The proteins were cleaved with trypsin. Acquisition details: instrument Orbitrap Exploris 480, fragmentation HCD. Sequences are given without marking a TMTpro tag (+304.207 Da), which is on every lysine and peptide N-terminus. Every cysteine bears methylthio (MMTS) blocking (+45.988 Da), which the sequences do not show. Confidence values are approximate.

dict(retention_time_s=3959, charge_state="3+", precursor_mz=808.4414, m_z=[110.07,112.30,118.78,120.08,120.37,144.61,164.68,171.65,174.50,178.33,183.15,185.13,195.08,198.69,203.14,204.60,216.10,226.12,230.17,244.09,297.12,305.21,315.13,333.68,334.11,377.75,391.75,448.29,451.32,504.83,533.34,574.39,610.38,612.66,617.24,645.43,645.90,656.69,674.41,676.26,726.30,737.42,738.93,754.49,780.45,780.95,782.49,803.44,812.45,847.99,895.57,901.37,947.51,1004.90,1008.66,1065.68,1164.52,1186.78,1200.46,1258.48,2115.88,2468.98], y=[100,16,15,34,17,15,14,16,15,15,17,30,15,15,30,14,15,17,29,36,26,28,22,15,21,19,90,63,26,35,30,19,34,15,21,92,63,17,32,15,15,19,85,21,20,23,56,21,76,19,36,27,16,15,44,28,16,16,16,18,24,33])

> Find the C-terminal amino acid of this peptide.
L/I, that is, leucine or isoleucine.

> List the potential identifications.
VLGAHILGPGAGEM[Oxidation]VNEAALAL, near certain, 99%

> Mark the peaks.
ion	m/z
y_2+	203.14
b_3+	574.39
b_4+	645.43
b_5+	782.49
b_5++	391.75
b_6+	895.57
b_6++	448.29
b_7+	1008.66
b_7++	504.83
b_8+	1065.68
b_8++	533.34
b_10++	610.38
b_11++	645.90
b_12++	674.41
b_13++	738.93
b_14++	812.45
y_2-H2O+	185.13
b_14-H2O++	803.44
a_5+	754.49
int. NE-CO	216.10
int. PGA	226.12
int. NE	244.09
int. NEA-H2O	297.12
int. NEA	315.13
int. GEM[Oxidation]	334.11
immonium H	110.07
intact tag	305.21

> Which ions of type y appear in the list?
y2.

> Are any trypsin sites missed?
There are none.

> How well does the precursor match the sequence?
Error -7.9 ppm vs. calculated m/z 808.4478.